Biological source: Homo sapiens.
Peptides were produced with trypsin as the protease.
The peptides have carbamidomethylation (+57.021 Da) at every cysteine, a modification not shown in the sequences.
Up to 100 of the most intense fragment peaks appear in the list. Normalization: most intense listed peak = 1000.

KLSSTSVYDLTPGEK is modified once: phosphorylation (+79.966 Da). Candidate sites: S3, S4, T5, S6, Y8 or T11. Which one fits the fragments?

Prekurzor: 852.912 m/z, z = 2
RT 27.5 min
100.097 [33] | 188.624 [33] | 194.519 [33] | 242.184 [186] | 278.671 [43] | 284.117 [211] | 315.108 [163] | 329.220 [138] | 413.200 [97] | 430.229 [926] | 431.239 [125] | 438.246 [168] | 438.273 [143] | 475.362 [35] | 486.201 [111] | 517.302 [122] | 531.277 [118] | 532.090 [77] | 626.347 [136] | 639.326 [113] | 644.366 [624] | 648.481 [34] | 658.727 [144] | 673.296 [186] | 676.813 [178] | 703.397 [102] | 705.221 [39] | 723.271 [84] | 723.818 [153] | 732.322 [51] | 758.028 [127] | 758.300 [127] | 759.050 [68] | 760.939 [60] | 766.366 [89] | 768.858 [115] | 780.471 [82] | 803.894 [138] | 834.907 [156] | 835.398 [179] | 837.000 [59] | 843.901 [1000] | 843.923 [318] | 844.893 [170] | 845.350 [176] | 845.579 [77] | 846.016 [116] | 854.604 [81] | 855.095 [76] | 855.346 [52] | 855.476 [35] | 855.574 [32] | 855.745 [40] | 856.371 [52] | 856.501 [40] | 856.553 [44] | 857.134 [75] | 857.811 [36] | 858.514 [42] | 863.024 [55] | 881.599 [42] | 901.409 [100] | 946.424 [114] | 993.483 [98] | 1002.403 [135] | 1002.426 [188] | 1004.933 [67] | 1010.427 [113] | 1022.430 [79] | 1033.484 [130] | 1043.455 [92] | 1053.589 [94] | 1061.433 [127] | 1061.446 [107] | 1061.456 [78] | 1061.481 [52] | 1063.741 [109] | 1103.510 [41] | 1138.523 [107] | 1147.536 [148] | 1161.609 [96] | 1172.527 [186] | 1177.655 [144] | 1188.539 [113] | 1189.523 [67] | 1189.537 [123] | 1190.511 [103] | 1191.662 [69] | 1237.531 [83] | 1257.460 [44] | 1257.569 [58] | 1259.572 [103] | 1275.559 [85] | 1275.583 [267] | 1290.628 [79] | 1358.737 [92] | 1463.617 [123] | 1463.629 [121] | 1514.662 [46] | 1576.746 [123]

Site assignment: Y8 (KLSSTSVY[Phospho]DLTPGEK). The ion evidence from b7 at 703.397 and y8 at 1002.426 matches a modified Y8 and not a modification on S6. Placement on Y8 fits b5 at 517.302, y8 at 1002.426 and y10 at 1188.539; placement on T5 does not. Judged by y5 at 531.277, y6 at 644.366 and b8 at 946.424, the fit is to Y8 and not to T11.

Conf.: secure, 99%
Fragment assignments:
y4: 430.229
y5: 531.277
y6: 644.366
y8: 1002.426
y10: 1188.539
y13: 1463.629
y13 2+: 732.322
y14: 1576.746
b2: 242.184
b3: 329.220
b5: 517.302
b7: 703.397
b8: 946.424
b9: 1061.456
b11: 1275.583
y4-NH3: 413.200
y6-H2O: 626.347
y13-NH3 2+: 723.818
b9-H2O: 1043.455
b11-H2O: 1257.569
precursor-H2O 2+: 843.901
y10 M+1: 1189.537